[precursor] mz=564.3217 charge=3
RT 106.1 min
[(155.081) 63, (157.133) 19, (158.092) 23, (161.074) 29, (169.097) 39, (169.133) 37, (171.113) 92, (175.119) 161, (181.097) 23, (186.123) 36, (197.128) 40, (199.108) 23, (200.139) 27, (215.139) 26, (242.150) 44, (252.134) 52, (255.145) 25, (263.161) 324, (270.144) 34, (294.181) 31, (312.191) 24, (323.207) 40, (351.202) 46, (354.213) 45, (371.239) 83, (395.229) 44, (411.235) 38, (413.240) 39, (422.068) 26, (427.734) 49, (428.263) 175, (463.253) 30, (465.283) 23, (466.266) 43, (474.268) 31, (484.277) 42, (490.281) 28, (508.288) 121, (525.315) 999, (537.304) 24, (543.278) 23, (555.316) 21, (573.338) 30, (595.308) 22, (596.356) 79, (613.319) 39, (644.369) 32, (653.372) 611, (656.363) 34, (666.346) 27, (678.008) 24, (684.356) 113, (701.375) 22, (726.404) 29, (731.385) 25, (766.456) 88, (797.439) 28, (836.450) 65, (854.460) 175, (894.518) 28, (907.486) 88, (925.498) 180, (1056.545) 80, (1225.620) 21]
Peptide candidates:
1. APTLTAELGALGAPGPVR [0.99]
Modified residues: none | Theoretical neutral mass: 1689.9414 Da | Precursor error: +1.1 ppm | Explained intensity: 86% | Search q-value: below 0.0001 | From protein: Xylulose kinase (xylB, Q5LV47) | Protein positions: 311-328 | Neutral mass: 1689.943 Da | Residues whose order the peaks leave open: A1-P2, L4-T5, P16-V17
Peak assignments: y5+ at 525.315 | y7+ at 653.372 | y5++ at 263.161 | b10+ at 925.498 | y4+ at 428.263 | b9+ at 854.460 | y1+ at 175.119 | y5-NH3+ at 508.288 | b7+ at 684.356 | int LG at 171.113 | y8+ at 766.456 | b10-H2O+ at 907.486 | y3+ at 371.239 | y6+ at 596.356 | b9-H2O+ at 836.450 | int PG at 155.081 | b3-H2O+ at 252.134 | int PGPV at 351.202 | y3-NH3+ at 354.213 | a3+ at 242.150 | b5-H2O+ at 466.266 | b5+ at 484.277 | int PV at 197.128 | int PTLTAE at 613.319 | int PTLT at 413.240 | b2+ at 169.097 | y4-NH3+ at 411.235 | int PV-CO at 169.133 | y3++ at 186.123 | a7+ at 656.363 | b3+ at 270.144 | int PTL-H2O at 294.181 | y10+ at 894.518 | b8+ at 797.439 | b7-H2O+ at 666.346 | int TL at 215.139 | int PTL at 312.191 | b6-H2O+ at 537.304 | int PT at 199.108 | int PT-H2O at 181.097 | y1-NH3+ at 158.092 | b6+ at 555.316

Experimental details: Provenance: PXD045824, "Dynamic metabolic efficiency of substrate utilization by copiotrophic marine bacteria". The study covers Alteromonas macleodii and Ruegeria pomeroyi DSS-3. Enzyme used for proteolysis: trypsin. Recorded on Orbitrap Fusion.